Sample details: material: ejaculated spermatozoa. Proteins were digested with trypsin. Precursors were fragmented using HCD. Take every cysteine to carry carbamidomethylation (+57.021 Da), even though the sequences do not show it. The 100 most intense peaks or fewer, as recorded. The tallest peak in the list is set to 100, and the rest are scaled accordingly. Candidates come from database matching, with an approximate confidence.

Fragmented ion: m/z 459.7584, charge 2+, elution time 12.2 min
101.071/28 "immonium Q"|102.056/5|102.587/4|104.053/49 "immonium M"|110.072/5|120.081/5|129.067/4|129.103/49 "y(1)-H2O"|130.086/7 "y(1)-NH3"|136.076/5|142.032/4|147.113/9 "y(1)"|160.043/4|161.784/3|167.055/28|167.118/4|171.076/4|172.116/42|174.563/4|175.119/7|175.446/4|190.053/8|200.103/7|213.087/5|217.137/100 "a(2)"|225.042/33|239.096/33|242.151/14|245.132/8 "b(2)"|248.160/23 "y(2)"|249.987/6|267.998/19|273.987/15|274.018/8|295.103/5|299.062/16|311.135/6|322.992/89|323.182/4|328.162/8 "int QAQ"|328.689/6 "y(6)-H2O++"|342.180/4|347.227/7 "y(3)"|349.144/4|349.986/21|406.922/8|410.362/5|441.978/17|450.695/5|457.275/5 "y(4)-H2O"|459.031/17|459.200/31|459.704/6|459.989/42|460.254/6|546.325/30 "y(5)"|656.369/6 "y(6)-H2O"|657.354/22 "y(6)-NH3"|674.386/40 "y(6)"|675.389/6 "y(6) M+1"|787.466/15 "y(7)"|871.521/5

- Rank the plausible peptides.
  MLQAQVTK [very high, 99%]

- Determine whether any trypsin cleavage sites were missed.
  There are none.

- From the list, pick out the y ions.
  y1, y2, y3, y5, y6 and y7.

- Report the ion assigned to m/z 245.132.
  The signal at m/z 245.132 corresponds to b(2), namely the first 2 residues (ML), charge 1+.